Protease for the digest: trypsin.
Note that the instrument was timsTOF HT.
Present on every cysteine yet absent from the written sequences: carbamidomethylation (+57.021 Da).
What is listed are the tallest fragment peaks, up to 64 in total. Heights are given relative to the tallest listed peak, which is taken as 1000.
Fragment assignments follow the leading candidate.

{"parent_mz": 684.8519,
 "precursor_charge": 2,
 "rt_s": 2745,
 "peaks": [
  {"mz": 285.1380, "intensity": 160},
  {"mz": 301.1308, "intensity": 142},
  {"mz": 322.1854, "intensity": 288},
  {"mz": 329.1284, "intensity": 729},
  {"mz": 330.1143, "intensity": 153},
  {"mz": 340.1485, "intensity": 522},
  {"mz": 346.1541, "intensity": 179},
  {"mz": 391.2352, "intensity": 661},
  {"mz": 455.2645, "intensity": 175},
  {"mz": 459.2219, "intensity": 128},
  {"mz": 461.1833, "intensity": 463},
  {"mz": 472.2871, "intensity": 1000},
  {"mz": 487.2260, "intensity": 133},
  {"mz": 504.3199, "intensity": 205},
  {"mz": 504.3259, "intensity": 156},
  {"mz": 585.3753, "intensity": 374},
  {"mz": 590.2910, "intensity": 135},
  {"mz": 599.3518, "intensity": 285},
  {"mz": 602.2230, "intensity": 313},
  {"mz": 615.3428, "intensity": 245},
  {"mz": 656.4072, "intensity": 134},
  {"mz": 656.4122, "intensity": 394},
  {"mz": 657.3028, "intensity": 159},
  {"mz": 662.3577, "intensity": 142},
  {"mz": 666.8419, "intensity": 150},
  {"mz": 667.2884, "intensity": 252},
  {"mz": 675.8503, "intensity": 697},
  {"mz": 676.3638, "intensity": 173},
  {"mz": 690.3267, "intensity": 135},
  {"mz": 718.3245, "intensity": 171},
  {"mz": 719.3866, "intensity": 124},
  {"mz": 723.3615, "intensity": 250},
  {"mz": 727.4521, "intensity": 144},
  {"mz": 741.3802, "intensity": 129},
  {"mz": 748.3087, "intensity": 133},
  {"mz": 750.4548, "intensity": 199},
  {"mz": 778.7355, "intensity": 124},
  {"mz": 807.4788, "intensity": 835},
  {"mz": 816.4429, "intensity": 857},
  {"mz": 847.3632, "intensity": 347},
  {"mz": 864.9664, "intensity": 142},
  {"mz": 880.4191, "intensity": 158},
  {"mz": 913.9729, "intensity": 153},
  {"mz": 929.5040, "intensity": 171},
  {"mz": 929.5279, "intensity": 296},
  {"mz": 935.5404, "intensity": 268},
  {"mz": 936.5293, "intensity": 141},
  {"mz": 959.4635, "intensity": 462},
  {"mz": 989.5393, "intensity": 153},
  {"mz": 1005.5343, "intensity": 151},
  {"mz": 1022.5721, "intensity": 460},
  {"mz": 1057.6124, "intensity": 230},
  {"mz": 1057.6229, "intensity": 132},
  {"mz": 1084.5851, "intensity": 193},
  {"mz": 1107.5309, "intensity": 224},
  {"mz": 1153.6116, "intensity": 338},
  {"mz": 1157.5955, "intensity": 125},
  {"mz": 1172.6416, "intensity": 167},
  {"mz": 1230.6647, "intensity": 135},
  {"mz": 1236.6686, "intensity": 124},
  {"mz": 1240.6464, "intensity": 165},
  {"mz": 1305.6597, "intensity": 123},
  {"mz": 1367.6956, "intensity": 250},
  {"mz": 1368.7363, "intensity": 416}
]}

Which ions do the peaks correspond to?
y3 at 391.2352, y4 at 504.3199, y6 at 750.4548, y7 at 807.4788, y8 at 935.5404, y9 at 1022.5721, y10 at 1153.6116, y11 at 1240.6464, b3-H2O at 329.1284, b3-NH3 at 330.1143, b6-NH3 at 602.2230, b7-H2O at 748.3087, b10-H2O at 1107.5309, precursor-H2O^2 at 675.8503

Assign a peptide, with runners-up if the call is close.
QSMSQGFVIFPK (high, 99%)

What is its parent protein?
VWA domain-containing protein (D1632_14930, A0A3M7LA16), residues 539 to 550; number of other genes with the same peptide: 1.